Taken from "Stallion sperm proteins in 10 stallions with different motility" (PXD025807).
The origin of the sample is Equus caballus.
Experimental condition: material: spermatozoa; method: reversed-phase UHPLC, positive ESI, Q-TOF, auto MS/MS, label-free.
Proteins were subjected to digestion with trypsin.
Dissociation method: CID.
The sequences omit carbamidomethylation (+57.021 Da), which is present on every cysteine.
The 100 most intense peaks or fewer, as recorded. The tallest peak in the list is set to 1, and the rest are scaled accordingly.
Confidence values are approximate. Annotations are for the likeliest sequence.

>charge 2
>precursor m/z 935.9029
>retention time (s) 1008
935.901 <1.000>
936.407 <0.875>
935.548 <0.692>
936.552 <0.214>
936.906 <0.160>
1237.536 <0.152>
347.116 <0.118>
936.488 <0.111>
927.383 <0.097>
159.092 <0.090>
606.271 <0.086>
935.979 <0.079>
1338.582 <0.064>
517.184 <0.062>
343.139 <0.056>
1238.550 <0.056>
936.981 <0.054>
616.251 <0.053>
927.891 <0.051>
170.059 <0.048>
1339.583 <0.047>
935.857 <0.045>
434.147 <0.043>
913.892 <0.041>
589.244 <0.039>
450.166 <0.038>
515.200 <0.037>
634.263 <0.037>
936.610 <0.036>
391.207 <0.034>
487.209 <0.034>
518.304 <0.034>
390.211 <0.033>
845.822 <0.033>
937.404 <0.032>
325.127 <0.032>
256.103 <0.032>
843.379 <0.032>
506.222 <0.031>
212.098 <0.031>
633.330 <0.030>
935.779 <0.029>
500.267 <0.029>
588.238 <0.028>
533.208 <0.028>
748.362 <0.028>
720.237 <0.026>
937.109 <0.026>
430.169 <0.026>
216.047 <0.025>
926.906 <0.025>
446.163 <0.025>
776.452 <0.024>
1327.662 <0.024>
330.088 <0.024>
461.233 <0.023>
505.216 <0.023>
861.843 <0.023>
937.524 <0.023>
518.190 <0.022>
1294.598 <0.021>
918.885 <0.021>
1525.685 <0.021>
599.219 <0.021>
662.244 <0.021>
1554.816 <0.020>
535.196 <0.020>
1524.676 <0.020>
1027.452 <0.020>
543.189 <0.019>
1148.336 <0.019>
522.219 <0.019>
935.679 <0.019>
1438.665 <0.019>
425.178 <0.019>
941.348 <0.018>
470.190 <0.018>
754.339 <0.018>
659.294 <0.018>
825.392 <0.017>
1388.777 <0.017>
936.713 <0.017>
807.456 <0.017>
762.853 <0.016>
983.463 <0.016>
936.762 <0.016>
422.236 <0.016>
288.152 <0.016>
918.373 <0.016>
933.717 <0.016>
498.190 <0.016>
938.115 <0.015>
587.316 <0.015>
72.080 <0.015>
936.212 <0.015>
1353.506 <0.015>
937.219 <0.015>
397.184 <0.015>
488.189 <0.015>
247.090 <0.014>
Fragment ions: 390.21 y3+ +GWK, 518.30 y4+ +K, 633.33 y5+ +D, 748.36 y6+ +D, 1237.54 y10+, 1338.58 y11+ +T, 1524.68 y13+ +SV, 762.85 y13++, 347.12 b2+ +WC, 434.15 b3+ +S, 533.21 b4+ +V, 634.26 b5+ +T, 1353.51 b11+, 505.22 y8-NH3++, 754.34 y13-NH3++, 515.20 b4-H2O+, 616.25 b5-H2O+, 926.91 p-H2O++, 927.38 p-NH3++, 935.90 p++, 288.15 internal SVT, 72.08 imm. V, 159.09 imm. W, 927.89 p-NH3++ M+1, 936.41 p++ M+1, 1238.55 y10+ M+1, 1339.58 y11+ M+1, 1525.69 y13+ M+1
Peptide call: WCSVTPNYDDDKGWK
Posterior probability: 0.99
Also possible: none
Modifications: only the fixed ones
Mass error: -4.2 ppm
Intensity explained: 50%
Bond coverage: 8 of 14
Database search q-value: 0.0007
Source protein: Fibronectin type-II domain-containing protein (A0A3Q2IDD1)
Position in protein: 70-84
Species: Equus caballus